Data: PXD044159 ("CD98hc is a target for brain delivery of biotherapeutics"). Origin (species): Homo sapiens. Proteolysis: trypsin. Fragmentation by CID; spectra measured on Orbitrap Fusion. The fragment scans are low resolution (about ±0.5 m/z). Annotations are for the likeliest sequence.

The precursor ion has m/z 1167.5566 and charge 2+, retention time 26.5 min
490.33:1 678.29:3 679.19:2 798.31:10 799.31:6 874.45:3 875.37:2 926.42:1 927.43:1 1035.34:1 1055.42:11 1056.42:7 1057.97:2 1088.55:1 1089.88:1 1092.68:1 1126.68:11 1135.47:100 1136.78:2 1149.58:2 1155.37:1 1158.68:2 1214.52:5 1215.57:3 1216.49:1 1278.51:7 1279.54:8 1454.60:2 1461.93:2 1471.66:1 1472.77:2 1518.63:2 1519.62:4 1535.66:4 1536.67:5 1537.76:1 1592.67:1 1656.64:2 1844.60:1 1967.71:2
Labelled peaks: [(490.33, "y(2)"), (678.29, "y(4)"), (679.19, "y(4) 13C"), (798.31, "b(5)"), (799.31, "b(5) 13C"), (874.45, "y(6)"), (1056.42, "b(7)"), (1135.47, "b(8)-H2O"), (1278.51, "y(9)"), (1518.63, "y(11)-H2O"), (1519.62, "y(11)-NH3"), (1536.67, "y(11)"), (1537.76, "y(11) 13C"), (1656.64, "b(12)")]
Proposed sequence: (tmt)-HSQTDQ(deam)EPM(ox)C(cam)PVGMNK(tmt)
Posterior probability: 30%
Alternative assignments: (tmt)-HSQ(deam)TDQEPM(ox)C(cam)PVGMNK(tmt) - 10%; (tmt)-HSQTDQEPM(ox)C(cam)PVGMNK(tmt) picked at isotope +1 - 10%; (tmt)-HSQTDQ(deam)EP(ox)MC(cam)PVGMNK(tmt) - 5%; none of these - 45%
Precursor neutral mass: 2333.099 Da